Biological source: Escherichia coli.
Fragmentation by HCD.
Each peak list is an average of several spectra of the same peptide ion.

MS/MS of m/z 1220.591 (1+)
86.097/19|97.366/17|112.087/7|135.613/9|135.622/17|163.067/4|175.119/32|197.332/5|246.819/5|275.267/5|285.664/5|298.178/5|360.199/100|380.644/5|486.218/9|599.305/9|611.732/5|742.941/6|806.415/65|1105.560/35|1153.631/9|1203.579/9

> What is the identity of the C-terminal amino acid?
R, that is, arginine.

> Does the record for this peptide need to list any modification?
None.

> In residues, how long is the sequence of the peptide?
Length: 11 residues.

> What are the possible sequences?
DAIDALFDANR, 0.99

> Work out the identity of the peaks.
175.12 y1; 360.20 y3; 806.42 y7; 1105.56 y10; 486.22 b5; 599.31 b6; 1203.58 prec-NH3; 86.10 imm. L/I; 112.09 imm. R-NH3

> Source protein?
Fatty acid oxidation complex subunit alpha (fadB, P21177), residues 570 to 580.

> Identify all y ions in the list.
y1, y3, y7 and y10.